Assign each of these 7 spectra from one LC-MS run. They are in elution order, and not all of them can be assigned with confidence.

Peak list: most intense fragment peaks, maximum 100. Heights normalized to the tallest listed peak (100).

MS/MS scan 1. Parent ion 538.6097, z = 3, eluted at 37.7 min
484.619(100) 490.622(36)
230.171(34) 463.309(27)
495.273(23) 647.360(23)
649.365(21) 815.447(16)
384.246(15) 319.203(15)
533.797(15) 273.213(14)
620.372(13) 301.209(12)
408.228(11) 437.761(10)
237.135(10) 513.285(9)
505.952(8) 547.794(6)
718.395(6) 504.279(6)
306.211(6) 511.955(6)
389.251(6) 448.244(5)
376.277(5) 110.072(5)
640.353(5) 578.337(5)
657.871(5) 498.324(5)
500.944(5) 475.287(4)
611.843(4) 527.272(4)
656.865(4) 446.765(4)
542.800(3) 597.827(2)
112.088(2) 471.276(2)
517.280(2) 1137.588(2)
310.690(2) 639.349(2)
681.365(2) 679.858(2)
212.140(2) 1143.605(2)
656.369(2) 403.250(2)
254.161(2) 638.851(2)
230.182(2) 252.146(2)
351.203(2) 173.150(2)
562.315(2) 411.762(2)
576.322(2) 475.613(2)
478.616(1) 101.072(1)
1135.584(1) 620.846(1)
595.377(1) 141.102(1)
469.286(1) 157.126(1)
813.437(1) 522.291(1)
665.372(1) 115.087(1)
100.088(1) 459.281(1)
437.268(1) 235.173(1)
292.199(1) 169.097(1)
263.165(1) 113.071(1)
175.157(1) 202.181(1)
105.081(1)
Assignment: (tmt)-AM(ox)PRPAS(ph)DSK(tmt) (very high, 99%)
Theoretical neutral mass: 1612.8050 Da | Precursor error: +1.4 ppm | Neutral mass: 1612.807 Da
Explained peaks: 376.277 -> y(1); 463.309 -> y(2); 578.337 -> y(3); 301.209 -> b(1); 448.244 -> b(2); 351.203 -> b(4)++; 647.360 -> y(4)-H3PO4; 718.395 -> y(5)-H3PO4; 815.447 -> y(6)-H3PO4; 408.228 -> y(6)-H3PO4++; 384.246 -> b(2)-CH4SO; 527.272 -> b(8)-H3PO4++; 273.213 -> a(1); 505.952 -> precursor-H3PO4+++; 517.280 -> precursor-CH4SO+++; 112.088 -> R-NH3 immonium; 230.171 -> tag ion

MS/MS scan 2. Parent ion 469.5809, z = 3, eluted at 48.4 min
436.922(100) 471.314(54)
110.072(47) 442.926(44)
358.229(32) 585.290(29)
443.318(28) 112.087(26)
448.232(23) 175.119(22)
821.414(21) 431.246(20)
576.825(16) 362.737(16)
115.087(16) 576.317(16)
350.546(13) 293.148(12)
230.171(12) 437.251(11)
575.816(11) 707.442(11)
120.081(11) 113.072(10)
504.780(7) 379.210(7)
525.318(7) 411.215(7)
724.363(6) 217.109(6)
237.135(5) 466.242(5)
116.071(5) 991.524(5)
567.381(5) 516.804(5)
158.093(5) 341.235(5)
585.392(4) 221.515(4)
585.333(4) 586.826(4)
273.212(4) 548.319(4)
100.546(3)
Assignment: (tmt)-AGLPRHS(ph)FGR (very high, 99%)
Theoretical neutral mass: 1405.7183 Da | Precursor error: +1.8 ppm | Neutral mass: 1405.721 Da
Explained peaks: 175.119 -> y(1); 379.210 -> y(3); 358.229 -> b(2); 471.314 -> b(3); 362.737 -> b(5)++; 158.093 -> y(1)-NH3; 448.232 -> y(4)-H3PO4; 585.290 -> y(5)-H3PO4; 293.148 -> y(5)-H3PO4++; 504.780 -> y(9)-H3PO4++; 707.442 -> b(5)-NH3; 273.212 -> a(1); 443.318 -> a(3); 436.922 -> precursor-H3PO4+++; 110.072 -> H immonium; 112.087 -> R-NH3 immonium; 120.081 -> F immonium; 230.171 -> tag ion

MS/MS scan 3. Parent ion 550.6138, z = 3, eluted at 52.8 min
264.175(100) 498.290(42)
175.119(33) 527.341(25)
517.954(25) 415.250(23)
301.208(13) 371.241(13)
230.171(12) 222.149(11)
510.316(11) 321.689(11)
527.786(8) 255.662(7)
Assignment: (tmt)-ANT(ph)PSVEDPVRR (very high, 99%)
Theoretical neutral mass: 1648.8137 Da | Precursor error: +3.6 ppm | Neutral mass: 1648.820 Da
Explained peaks: 175.119 -> y(1); 527.341 -> y(4); 264.175 -> y(4)++; 321.689 -> y(5)++; 527.786 -> y(9)++; 301.208 -> b(1); 415.250 -> b(2); 510.316 -> y(4)-NH3; 255.662 -> y(4)-NH3++; 498.290 -> b(3)-H3PO4; 517.954 -> precursor-H3PO4+++; 230.171 -> tag ion

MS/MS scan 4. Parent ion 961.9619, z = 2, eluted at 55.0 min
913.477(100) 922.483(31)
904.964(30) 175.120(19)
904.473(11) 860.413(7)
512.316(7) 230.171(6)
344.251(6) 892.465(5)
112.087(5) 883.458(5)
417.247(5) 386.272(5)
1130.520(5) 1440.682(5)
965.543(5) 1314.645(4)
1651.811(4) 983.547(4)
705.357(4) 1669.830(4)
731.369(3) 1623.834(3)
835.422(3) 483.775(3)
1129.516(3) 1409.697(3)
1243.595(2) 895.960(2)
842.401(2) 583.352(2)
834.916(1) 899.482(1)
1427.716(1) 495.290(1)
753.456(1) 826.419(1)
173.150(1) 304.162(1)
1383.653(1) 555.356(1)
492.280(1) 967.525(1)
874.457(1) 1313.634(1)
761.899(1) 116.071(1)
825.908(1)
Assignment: (tmt)-RGS(ph)ALGPDEAGGELER (very high, 99%)
Theoretical neutral mass: 1921.9098 Da | Precursor error: -0.3 ppm | Neutral mass: 1921.909 Da
Explained peaks: 175.120 -> y(1); 304.162 -> y(2); 417.247 -> y(3); 731.369 -> y(7); 860.413 -> y(8); 1129.516 -> y(11); 1313.634 -> y(13); 386.272 -> b(1); 842.401 -> y(8)-H2O; 512.316 -> b(3)-H3PO4; 583.352 -> b(4)-H3PO4; 753.456 -> b(6)-H3PO4; 965.543 -> b(8)-H3PO4; 112.087 -> R-NH3 immonium; 230.171 -> tag ion

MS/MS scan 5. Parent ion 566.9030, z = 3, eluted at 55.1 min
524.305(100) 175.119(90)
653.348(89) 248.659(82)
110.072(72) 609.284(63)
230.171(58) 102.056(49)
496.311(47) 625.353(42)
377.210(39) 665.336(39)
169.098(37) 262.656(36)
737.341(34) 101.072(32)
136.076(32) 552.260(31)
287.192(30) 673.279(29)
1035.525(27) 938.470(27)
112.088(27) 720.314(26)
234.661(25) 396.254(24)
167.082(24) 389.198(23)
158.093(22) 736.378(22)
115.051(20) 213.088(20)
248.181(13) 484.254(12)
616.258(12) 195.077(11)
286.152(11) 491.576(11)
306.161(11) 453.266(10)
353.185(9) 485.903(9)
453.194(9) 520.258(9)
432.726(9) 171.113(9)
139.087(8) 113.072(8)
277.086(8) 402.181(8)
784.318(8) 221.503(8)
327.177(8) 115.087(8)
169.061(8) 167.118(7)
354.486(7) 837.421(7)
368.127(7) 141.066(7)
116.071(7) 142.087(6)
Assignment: (tmt)-GPS(ph)AEM(ox)QGYM(ox)MR (moderate, 80%); else (tmt)-GPS(ph)AEM(ox)QGYMM(ox)R (very low, 20%)
The fragments leave the site open.
Neutral mass: 1697.687 Da
Explained peaks for the leading candidate: 175.119 -> y(1); 306.161 -> y(2); 453.194 -> y(3); 616.258 -> y(4); 673.279 -> y(5); 287.192 -> b(1); 158.093 -> y(1)-NH3; 389.198 -> y(3)-CH4SO; 552.260 -> y(4)-CH4SO; 609.284 -> y(5)-CH4SO; 737.341 -> y(6)-CH4SO; 784.318 -> y(6)-NH3; 453.266 -> b(3)-H3PO4; 524.305 -> b(4)-H3PO4; 653.348 -> b(5)-H3PO4; 368.127 -> internal GYM(ox); 101.072 -> Q immonium; 102.056 -> E immonium; 112.088 -> R-NH3 immonium; 136.076 -> Y immonium; 230.171 -> tag ion

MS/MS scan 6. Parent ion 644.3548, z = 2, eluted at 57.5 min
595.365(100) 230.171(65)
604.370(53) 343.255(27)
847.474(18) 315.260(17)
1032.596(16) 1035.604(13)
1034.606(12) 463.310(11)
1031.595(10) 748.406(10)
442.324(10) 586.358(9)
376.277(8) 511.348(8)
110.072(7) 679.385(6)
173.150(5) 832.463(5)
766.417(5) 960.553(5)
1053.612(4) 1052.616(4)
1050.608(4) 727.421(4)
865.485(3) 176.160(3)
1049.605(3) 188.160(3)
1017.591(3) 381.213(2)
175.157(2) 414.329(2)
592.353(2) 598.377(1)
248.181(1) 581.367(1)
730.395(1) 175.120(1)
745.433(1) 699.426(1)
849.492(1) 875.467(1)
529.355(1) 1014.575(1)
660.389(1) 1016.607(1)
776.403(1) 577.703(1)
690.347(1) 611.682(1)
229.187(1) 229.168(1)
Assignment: (tmt)-LVS(ph)SESK(tmt) (high, 90%); else (tmt)-LVSS(ph)ESK(tmt) (very low, 5%)
The fragments leave the site open.
Theoretical neutral mass: 1286.6889 Da | Precursor error: +4.8 ppm | Neutral mass: 1286.695 Da
Explained peaks for the leading candidate: 376.277 -> y(1); 463.310 -> y(2); 592.353 -> y(3); 679.385 -> y(4); 343.255 -> b(1); 442.324 -> b(2); 748.406 -> y(5)-H3PO4; 847.474 -> y(6)-H3PO4; 511.348 -> b(3)-H3PO4; 598.377 -> b(4)-H3PO4; 727.421 -> b(5)-H3PO4; 315.260 -> a(1); 414.329 -> a(2); 595.365 -> precursor-H3PO4++; 230.171 -> tag ion

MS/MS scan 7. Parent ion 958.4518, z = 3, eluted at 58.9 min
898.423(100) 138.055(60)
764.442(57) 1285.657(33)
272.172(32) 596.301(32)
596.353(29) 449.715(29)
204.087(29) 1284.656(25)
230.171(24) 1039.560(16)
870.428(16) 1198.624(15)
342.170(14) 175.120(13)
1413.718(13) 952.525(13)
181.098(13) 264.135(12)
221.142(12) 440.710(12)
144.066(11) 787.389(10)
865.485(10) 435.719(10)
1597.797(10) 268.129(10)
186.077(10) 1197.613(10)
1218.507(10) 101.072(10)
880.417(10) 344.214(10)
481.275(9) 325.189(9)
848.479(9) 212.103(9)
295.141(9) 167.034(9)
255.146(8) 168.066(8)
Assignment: (tmt)-NHDSSQPTT(ph)PSQSSASSTPAPNLPR (moderate, 65%); else (tmt)-NHDSSQPTTPS(ph)QSSASSTPAPNLPR (very low, 20%); else (tmt)-NHDSSQPT(ph)TPSQSSASSTPAPNLPR (very low, 15%)
The fragments leave the site open.
Neutral mass: 2872.334 Da
Explained peaks for the leading candidate: 175.120 -> y(1); 272.172 -> y(2); 596.353 -> y(5); 764.442 -> y(7); 865.485 -> y(8); 952.525 -> y(9); 1039.560 -> y(10); 1284.656 -> y(13); 344.214 -> b(1); 481.275 -> b(2); 596.301 -> b(3); 342.170 -> b(4)++; 898.423 -> b(6); 449.715 -> b(6)++; 255.146 -> y(2)-NH3; 880.417 -> b(6)-H2O; 440.710 -> b(6)-H2O++; 870.428 -> a(6); 212.103 -> internal PN; 325.189 -> internal PNL; 101.072 -> Q immonium; 230.171 -> tag ion; 1285.657 -> y(13) 13C

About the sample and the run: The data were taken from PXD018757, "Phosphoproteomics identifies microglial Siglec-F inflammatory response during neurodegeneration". The material is from Mus musculus. Conditions of this sample: method: TMT labelled, phosphopeptide enrichment, LC-MS/MS. Protein cleavage by trypsin. Method used for fragmentation: HCD.